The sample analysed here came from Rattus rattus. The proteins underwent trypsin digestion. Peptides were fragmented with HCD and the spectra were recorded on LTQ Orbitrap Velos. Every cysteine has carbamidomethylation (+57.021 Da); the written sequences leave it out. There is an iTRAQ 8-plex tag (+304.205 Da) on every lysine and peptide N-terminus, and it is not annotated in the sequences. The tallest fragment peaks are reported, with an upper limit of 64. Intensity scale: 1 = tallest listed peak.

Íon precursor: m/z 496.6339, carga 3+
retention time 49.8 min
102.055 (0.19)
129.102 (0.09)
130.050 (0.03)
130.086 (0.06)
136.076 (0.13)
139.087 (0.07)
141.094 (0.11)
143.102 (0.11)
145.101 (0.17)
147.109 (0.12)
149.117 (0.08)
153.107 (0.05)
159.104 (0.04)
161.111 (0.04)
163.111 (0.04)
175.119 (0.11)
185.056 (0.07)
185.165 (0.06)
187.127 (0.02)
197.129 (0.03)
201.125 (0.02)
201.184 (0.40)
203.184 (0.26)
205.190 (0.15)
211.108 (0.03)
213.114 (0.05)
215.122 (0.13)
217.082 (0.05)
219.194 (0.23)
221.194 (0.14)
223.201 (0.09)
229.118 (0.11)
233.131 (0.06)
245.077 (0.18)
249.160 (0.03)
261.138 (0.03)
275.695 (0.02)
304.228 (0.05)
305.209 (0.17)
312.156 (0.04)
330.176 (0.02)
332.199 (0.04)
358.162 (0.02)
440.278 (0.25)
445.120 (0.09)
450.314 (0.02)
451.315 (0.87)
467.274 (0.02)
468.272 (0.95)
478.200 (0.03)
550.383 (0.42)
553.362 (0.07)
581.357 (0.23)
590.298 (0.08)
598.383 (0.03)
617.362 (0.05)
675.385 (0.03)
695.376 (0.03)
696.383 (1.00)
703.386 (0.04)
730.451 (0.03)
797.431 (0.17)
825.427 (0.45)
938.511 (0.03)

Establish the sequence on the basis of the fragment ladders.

The precursor ion (m/z 496.6339, charge 3+) has a neutral mass of 1486.880 Da.

b-ion series, N-terminus onward, starting at 1.007 (a proton):
b1 468.272: +467.265 = Y with the terminal +304.21
b2 581.357: +113.085 = L/I
b3 696.383: +115.026 = D
b4 825.427: +129.044 = E
b5 938.511: +113.084 = L/I
The whole peptide (MH+ - H2O) lies 531.37 above the last b ion, matching a gap that may be K(+304.21) + V (this step gives no order)

These singly charged ions give only part of the sequence: YLDEL{531.37}. Mass does not tell L from I, so L stands for either.

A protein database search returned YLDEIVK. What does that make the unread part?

531.37 = VK[+304.2054] (calculated 531.369)
The peptide's calculated mass is 1486.886 Da.

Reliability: secure
Ion assignments: 451.315 [y1 +K], 550.383 [y2 +V], 275.695 [y2^2], 468.272 [b1 +Y], 581.357 [b2 +L], 696.383 [b3 +D], 825.427 [b4 +E], 938.511 [b5 +I], 440.278 [a1], 553.362 [a2], 797.431 [a4], 201.125 [int. LD-CO], 217.082 [int. DE-CO], 229.118 [int. LD], 245.077 [int. DE], 358.162 [int. LDE], 102.055 [immonium E], 136.076 [immonium Y], 305.209 [tag ion]